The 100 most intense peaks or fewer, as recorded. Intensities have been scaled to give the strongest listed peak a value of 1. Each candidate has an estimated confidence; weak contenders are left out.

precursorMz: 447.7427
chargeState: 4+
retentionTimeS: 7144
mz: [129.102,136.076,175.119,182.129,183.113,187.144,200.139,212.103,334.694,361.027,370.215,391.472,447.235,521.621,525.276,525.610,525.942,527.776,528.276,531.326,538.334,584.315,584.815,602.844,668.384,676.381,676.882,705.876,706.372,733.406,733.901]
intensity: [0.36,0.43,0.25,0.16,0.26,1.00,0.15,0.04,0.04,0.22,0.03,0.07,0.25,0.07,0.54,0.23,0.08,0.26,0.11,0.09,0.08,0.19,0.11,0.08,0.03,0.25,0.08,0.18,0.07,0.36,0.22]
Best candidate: TLYDKLWEAHEVKR
How sure: 99%
Modified residues: none
Elemental formula: C82H126N22O23
Monoisotopic mass: 1786.9366 Da
Precursor mass error: +2.8 ppm
Matched intensity: 53%
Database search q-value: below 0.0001
From protein: 3-isopropylmalate dehydratase large subunit (leuC, Q88LE8)
Location: 5-18
Species: Pseudomonas putida
Observed mass: 1786.942 Da
Order not fixed by the main ion series: T1-Y3, D4-K5, W7-E8, E11-K13
Ions assigned: 136.076 -> Y immonium; 175.119 -> y1; 187.144 -> a2; 334.694 -> y5^2; 370.215 -> y6^2; 525.276 -> b8^2; 527.776 -> y8^2; 528.276 -> y8^2 isotope; 531.326 -> y4; 584.315 -> y9^2; 584.815 -> y9^2 isotope; 668.384 -> y5; 705.876 -> y11^2; 706.372 -> y11^2 isotope

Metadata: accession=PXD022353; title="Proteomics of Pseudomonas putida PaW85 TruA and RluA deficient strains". Species of origin: Pseudomonas putida KT2440. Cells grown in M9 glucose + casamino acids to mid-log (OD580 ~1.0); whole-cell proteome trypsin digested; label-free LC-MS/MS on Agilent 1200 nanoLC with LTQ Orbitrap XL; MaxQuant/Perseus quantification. The sample: strain: PaW85 (KT2440 isogenic); material: whole cells; genotype: rluA deletion; medium: M9 glucose + casamino acids; time: mid-log phase. Proteolysis: trypsin. For these measurements the instrument was LTQ Orbitrap XL.